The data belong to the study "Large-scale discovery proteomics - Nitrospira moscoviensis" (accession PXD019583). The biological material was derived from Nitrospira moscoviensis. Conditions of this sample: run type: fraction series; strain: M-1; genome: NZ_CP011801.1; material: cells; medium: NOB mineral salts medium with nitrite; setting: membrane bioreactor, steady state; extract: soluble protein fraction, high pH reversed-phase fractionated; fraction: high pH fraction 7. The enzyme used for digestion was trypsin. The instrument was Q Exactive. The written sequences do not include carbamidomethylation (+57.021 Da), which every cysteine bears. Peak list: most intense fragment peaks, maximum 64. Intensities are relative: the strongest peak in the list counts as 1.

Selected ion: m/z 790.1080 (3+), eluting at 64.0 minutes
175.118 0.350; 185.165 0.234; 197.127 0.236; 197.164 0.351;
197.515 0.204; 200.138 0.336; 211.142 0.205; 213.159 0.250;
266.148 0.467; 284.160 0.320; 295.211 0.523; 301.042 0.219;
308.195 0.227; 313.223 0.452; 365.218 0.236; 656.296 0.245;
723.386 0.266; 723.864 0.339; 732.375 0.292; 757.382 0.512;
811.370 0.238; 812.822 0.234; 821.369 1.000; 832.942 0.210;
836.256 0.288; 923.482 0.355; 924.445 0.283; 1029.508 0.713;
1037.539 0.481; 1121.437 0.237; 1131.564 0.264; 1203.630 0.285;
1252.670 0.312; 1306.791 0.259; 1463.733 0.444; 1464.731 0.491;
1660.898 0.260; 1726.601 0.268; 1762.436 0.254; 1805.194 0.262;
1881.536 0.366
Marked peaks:
y1 +R: 175.118
y9: 1029.508
y13: 1463.733
y13++: 732.375
y17++: 923.482
b2 +KA: 200.138
b3 +I: 313.223
y13-NH3++: 723.864
b3-H2O: 295.211
b4-NH3++: 197.127
int. PVS-H2O: 266.148
int. PVS: 284.160
int. PLP: 308.195
y13 isotope: 1464.731
Candidate sequences:
  KAIPLPVSVPVHTPLMQQAADR (fairly high, 90%)
Molecular formula: C106H178N30O29S; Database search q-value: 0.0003; Protein's organism: Nitrospira moscoviensis; Stretches of unproven order: K1-A2, P4-L5, P6-V9, P10-T13, P14-D21